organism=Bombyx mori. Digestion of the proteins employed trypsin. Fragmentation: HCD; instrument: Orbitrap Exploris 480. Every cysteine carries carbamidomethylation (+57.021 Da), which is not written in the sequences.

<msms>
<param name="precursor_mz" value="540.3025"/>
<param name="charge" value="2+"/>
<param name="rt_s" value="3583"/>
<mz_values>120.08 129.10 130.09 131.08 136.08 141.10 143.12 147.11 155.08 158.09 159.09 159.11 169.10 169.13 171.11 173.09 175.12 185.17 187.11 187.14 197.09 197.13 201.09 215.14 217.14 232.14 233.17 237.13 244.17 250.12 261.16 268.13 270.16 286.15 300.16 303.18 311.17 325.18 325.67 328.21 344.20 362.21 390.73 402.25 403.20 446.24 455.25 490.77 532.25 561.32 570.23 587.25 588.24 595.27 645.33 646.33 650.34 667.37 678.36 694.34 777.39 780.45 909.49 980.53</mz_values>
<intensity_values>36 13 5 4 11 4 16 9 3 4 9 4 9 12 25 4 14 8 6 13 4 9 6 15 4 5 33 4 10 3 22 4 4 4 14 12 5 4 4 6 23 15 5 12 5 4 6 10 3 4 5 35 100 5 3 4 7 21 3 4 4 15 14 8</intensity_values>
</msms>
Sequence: VAELQHVAGR (0.99)
Monoisotopic mass: 1078.5883 Da
Mass error: +1.9 ppm
Share of listed intensity explained: 30%
Bonds covered: 9 of 9
Measured neutral mass: 1078.590 Da
Ion assignments: {"171.11": "b2", "667.37": "y6", "143.12": "a2", "780.45": "y7", "175.12": "y1", "300.16": "b3", "909.49": "y8", "303.18": "y3", "402.25": "y4", "490.77": "y9 2+", "980.53": "y9", "650.34": "y6-NH3", "455.25": "y8 2+", "390.73": "y7 2+", "232.14": "y2", "270.16": "y5 2+", "446.24": "y8-H2O 2+", "286.15": "y3-NH3", "325.67": "y6-NH3 2+", "158.09": "y1-NH3", "678.36": "b6"}